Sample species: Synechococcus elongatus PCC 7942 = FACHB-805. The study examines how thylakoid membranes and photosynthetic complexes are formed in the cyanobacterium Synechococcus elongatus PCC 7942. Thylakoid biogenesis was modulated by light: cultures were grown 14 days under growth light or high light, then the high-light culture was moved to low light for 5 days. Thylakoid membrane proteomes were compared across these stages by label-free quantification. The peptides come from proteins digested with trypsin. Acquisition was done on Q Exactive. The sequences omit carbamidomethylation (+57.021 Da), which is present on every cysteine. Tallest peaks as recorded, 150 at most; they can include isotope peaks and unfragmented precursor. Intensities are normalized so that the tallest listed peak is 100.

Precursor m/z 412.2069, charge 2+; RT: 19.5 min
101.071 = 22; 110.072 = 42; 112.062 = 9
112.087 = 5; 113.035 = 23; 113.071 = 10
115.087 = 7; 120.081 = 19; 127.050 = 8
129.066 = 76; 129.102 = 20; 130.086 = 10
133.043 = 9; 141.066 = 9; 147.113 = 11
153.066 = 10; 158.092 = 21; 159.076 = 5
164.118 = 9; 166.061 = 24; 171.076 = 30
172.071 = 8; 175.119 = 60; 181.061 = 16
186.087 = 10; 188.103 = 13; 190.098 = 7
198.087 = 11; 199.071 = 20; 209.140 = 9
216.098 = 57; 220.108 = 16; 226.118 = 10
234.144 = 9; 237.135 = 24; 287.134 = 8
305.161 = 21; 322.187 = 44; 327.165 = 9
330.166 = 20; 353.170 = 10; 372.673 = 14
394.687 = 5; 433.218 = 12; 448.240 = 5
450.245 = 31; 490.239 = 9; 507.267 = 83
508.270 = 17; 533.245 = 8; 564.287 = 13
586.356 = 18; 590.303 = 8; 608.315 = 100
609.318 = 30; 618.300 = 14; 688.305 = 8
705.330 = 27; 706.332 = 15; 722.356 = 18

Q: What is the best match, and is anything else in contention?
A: TNTGQFR - 0.99

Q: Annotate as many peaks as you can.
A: 101.071 [immonium Q] | 112.087 [immonium R-NH3] | 120.081 [immonium F] | 141.066 [int(TG-H2O)] | 158.092 [y1-NH3] | 159.076 [int(TG)] | 175.119 [y1] | 186.087 [int(GQ)] | 188.103 [a2] | 198.087 [b2-H2O] | 199.071 [b2-NH3] | 216.098 [b2] | 287.134 [int(TGQ)] | 305.161 [y2-NH3] | 322.187 [y2] | 353.170 [y6-NH3^2] | 433.218 [y3-NH3] | 450.245 [y3] | 490.239 [y4-NH3] | 507.267 [y4] | 508.270 [y4 M+1] | 590.303 [y5-H2O] | 608.315 [y5] | 609.318 [y5 M+1] | 705.330 [y6-NH3] | 706.332 [y6-NH3 M+1] | 722.356 [y6]

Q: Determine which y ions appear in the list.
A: y1, y2, y3, y4, y5 and y6.

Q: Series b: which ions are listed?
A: b2.